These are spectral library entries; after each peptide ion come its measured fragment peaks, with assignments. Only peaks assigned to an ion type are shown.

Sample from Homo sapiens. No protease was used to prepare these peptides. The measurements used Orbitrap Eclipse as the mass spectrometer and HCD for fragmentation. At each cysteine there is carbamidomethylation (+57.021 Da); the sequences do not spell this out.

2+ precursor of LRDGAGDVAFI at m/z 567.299
120.079 77 Imm-F
132.101 9 y(1)
191.117 7 int. AF-CO
219.112 5 int. AF
244.092 1 int. DGA
253.165 1 b(2)-NH3
270.193 2 b(2)
279.170 32 y(2)
343.165 3 b(7)++
383.699 1 b(8)-H2O++
385.220 2 b(3)
392.702 8 b(8)++
428.219 6 b(9)++
501.748 1 b(10)++
513.281 2 b(5)
570.294 2 b(6)
667.320 2 b(7)-H2O
668.299 1 b(7)-NH3
685.326 62 b(7)
784.395 30 b(8)
827.436 27 a(9)
855.431 100 b(9)
974.503 9 a(10)
1002.500 22 b(10)
Conf.: near certain